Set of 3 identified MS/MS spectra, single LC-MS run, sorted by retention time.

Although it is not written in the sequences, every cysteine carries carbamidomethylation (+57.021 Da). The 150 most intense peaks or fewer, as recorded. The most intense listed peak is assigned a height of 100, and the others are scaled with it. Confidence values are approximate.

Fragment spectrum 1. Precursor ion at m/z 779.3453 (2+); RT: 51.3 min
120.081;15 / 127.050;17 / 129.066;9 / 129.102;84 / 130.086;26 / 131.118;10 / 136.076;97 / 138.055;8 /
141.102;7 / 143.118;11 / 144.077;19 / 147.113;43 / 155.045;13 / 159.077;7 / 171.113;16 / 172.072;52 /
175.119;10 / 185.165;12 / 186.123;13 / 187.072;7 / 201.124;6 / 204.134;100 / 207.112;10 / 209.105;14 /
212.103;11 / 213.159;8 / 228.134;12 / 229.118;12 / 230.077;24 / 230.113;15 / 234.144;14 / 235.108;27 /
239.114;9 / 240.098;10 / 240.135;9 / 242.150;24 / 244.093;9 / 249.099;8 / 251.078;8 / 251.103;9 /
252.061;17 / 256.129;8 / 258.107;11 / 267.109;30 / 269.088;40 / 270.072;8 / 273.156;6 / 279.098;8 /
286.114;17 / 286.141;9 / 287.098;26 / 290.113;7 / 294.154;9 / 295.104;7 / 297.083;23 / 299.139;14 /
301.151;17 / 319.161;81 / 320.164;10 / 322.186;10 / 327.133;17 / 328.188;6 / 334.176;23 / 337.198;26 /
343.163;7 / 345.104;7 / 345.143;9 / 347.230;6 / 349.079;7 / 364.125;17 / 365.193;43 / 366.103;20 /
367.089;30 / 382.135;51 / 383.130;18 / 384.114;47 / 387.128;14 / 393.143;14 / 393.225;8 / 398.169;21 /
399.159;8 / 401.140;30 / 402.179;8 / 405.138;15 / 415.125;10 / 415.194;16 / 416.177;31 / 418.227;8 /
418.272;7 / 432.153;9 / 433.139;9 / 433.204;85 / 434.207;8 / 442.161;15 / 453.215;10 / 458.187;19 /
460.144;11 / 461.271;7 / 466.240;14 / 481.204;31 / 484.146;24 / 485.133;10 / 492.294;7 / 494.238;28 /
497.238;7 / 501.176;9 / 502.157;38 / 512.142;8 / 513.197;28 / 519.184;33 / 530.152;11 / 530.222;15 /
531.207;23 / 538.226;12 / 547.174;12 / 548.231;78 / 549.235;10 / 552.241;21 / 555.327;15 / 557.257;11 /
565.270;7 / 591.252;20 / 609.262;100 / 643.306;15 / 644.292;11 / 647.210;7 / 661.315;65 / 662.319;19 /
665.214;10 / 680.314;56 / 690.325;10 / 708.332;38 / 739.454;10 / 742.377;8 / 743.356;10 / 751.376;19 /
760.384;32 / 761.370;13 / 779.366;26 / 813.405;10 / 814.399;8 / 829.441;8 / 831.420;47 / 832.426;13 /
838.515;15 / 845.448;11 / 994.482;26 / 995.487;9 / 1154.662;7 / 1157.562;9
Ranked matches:
* NGNDYYAVIDNN(+0.98)GK [secure]
Identified fragments:
| m/z | ion |
|---|---|
| 204.134 | y2 |
| 136.076 | Y immonium |
| 433.204 | y4 |
| 129.102 | y1-H2O |
| 319.161 | y3 |
| 548.231 | y5 |
| 661.315 | y6 |
| 172.072 | b2 |
| 831.420 | y8 |
| 384.114 | b4-NH3 |
| 147.113 | y1 |
| 269.088 | b3-NH3 |
| 760.384 | y7 |
| 416.177 | y4-NH3 |
| 401.140 | b4 |
| 513.197 | DYYA internal |
| 235.108 | YA internal |
| 287.098 | GND internal |
| 130.086 | y1-NH3 |
| 994.482 | y9 |
| 230.077 | ND internal |
| 334.176 | YAV internal |
| 531.207 | y5-NH3 |
| 398.169 | YYA internal |
| 144.077 | a2 |
| 458.187 | IDNN(+0.98) internal |
| 662.319 | y6 isotope |
| 383.130 | b4-H2O |
| 327.133 | YY internal |
| 301.151 | y3-H2O |
| 286.114 | b3 |
| 171.113 | AV internal |
| 415.194 | y4-H2O |
| 530.222 | y5-H2O |
| 442.161 | DYY internal |
| 643.306 | y6-H2O |
| 299.139 | YY-CO internal |
| 393.143 | NDY internal |
| 155.045 | b2-NH3 |
| 186.123 | y2-H2O |
| 832.426 | y8 isotope |
| 185.165 | VI-CO internal |
| 547.174 | b5-NH3 |
| 229.118 | ID internal |
| 644.292 | y6-NH3 |
| 143.118 | AV-CO internal |
| 207.112 | YA-CO internal |
| 320.164 | y3 isotope |
| 549.235 | y5 isotope |
| 813.405 | y8-H2O |
| 743.356 | y7-NH3 |
| 995.487 | y9 isotope |
| 251.103 | DY-CO internal |
| 434.207 | y4 isotope |
| 213.159 | VI internal |
| 742.377 | y7-H2O |
| 279.098 | DY internal |
| 497.238 | YYAV internal |
| 343.163 | IDN internal |
| 345.104 | DNN(+0.98) internal |
| 201.124 | ID-CO internal |
| 328.188 | VID internal |

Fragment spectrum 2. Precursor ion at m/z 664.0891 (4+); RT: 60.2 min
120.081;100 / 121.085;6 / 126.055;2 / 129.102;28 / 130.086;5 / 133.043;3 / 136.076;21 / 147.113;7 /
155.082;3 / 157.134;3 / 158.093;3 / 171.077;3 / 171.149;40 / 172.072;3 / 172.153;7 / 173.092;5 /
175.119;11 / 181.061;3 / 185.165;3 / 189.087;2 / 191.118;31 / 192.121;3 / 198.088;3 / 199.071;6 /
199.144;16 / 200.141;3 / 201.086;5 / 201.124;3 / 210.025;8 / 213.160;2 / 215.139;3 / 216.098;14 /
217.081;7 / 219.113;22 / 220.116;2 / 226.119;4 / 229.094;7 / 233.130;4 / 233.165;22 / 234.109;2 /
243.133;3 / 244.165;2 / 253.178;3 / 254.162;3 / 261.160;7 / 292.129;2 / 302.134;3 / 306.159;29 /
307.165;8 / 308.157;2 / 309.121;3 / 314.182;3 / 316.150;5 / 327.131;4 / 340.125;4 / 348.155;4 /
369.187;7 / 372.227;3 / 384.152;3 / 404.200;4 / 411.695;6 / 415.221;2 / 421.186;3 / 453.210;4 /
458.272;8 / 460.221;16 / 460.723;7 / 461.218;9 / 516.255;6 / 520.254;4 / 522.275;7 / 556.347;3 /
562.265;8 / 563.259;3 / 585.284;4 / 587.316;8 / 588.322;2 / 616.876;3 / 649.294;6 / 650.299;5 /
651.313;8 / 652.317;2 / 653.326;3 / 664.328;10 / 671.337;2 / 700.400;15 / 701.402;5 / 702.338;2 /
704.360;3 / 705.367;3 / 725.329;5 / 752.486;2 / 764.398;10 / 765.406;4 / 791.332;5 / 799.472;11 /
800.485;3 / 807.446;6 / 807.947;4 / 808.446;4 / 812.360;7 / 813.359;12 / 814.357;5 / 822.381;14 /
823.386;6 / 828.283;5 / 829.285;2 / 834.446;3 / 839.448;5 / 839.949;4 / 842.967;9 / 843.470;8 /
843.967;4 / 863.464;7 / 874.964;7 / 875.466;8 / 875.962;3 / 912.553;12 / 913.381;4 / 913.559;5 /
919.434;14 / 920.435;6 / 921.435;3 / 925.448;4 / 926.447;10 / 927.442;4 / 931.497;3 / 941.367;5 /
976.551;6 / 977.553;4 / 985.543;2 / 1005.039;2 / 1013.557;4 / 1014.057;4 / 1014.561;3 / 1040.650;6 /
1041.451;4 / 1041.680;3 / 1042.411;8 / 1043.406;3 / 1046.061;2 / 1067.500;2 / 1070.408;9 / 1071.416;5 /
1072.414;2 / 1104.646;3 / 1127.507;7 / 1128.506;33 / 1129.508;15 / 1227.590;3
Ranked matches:
* FAESQGGNIATNDDKKLVLESLM(+15.99)R via the M+1 peak [secure]
Identified fragments:
| m/z | ion |
|---|---|
| 120.081 | F immonium |
| 191.118 | a2 |
| 219.113 | b2 |
| 700.400 | y6-CH4SO |
| 912.553 | y8-CH4SO |
| 175.119 | y1 |
| 799.472 | y7-CH4SO |
| 764.398 | y6 |
| 842.967 | y15-CH4SO++ |
| 843.470 | y15-CH4SO++ isotope |
| 458.272 | y4-CH4SO |
| 587.316 | y5-CH4SO |
| 875.466 | y15++ isotope |
| 651.313 | y5 |
| 229.094 | GGN internal |
| 863.464 | y7 |
| 522.275 | y4 |
| 874.964 | y15++ |
| 976.551 | y8 |
| 1040.650 | y9-CH4SO |
| 807.446 | y14-CH4SO++ |
| 121.085 | F immonium isotope |
| 913.559 | y8-CH4SO isotope |
| 839.448 | y14++ |
| 701.402 | y6-CH4SO isotope |
| 791.332 | b8 |
| 807.947 | y14-CH4SO++ isotope |
| 839.949 | y14++ isotope |
| 348.155 | b3 |
| 843.967 | y15-CH4SO++ 2nd isotope |
| 765.406 | y6 isotope |
| 977.553 | y8 isotope |
| 808.446 | y14-CH4SO++ 2nd isotope |
| 192.121 | a2 isotope |
| 372.227 | DKK internal |
| 1104.646 | y9 |
| 616.876 | y10++ |
| 875.962 | y15++ 2nd isotope |
| 158.093 | y1-NH3 |
| 588.322 | y5-CH4SO isotope |
| 220.116 | b2 isotope |
| 652.317 | y5 isotope |

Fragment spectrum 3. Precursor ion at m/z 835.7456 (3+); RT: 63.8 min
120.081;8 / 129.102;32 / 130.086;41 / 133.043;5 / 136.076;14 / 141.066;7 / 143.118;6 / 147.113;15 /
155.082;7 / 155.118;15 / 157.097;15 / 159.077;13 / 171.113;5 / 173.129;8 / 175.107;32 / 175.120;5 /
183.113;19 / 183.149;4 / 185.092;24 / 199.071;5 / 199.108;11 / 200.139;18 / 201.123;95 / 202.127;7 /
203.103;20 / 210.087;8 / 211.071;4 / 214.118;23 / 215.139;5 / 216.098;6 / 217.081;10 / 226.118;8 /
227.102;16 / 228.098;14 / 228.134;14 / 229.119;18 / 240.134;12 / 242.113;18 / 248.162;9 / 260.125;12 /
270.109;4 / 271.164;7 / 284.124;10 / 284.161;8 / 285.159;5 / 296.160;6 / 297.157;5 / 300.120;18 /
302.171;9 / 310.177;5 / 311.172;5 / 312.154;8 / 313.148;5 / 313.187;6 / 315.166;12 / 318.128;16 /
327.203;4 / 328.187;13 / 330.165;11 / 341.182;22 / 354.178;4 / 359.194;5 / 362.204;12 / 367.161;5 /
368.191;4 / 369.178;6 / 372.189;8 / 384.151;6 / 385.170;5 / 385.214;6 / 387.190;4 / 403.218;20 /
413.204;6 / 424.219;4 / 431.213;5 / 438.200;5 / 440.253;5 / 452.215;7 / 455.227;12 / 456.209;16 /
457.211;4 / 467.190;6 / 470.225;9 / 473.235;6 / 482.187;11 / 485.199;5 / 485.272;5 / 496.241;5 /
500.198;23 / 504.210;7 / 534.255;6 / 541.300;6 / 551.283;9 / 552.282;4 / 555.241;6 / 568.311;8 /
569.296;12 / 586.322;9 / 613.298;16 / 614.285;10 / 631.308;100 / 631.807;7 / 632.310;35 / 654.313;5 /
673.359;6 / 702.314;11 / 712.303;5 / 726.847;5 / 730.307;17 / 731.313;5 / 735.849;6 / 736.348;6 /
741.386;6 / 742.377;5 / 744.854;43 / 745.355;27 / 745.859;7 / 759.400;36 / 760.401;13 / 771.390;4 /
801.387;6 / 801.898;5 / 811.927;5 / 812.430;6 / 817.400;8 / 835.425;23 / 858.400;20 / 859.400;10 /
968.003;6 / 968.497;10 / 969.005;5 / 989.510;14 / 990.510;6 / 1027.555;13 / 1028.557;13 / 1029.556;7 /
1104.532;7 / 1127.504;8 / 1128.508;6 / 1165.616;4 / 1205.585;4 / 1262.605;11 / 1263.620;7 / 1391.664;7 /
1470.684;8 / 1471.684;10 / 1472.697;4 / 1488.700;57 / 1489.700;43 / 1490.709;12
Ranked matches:
* TTDITGTVNLPEGTDMVKPGDNTK via the M+1 peak [secure]
Identified fragments:
| m/z | ion |
|---|---|
| 631.308 | y6 |
| 1488.700 | y14 |
| 1489.700 | y14 isotope |
| 744.854 | y14++ |
| 130.086 | y1-NH3 |
| 759.400 | y7 |
| 632.310 | y6 isotope |
| 175.107 | a2 |
| 129.102 | y1-H2O |
| 745.355 | y14++ isotope |
| 185.092 | b2-H2O |
| 500.198 | PEGTD internal |
| 203.103 | b2 |
| 403.218 | a4 |
| 300.120 | b3-H2O |
| 242.113 | TGT-H2O internal |
| 613.298 | y6-H2O |
| 318.128 | b3 |
| 147.113 | y1 |
| 989.510 | y9 |
| 760.401 | y7 isotope |
| 260.125 | TGT internal |
| 1490.709 | y14 2nd isotope |
| 315.166 | TVN internal |
| 362.204 | y3 |
| 330.165 | TDI internal |
| 1262.605 | y12 |
| 1471.684 | y14-NH3 |
| 614.285 | y6-NH3 |
| 284.124 | PEG internal |
| 248.162 | y2 |
| 1470.684 | y14-H2O |
| 372.189 | GTVN internal |
| 312.154 | TDI-H2O internal |
| 1104.532 | y10 |
| 745.859 | y14++ 2nd isotope |
| 801.387 | y15++ |
| 413.204 | b4-H2O |
| 741.386 | y7-H2O |
| 735.849 | y14-H2O++ |
| 736.348 | y14-H2O++ isotope |
| 534.255 | y5 |
| 990.510 | y9 isotope |
| 384.151 | PGDN internal |
| 485.199 | PGDNT internal |
| 359.194 | TGTV internal |
| 431.213 | b4 |
| 742.377 | y7-NH3 |
| 297.157 | TVN-H2O internal |
| 385.170 | PEGT internal |
| 1472.697 | y14-NH3 isotope |
| 270.109 | PGD internal |
| 771.390 | b8-H2O |
| 387.190 | DITG internal |
| 327.203 | VNL internal |
| 1205.585 | y11 |

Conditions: Taxon: Treponema denticola ATCC 35405. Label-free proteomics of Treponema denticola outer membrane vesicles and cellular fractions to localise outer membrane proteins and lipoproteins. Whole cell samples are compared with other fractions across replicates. Sample conditions: strain: ATCC 35405. Digestion: trypsin. Analysis was carried out on Q Exactive.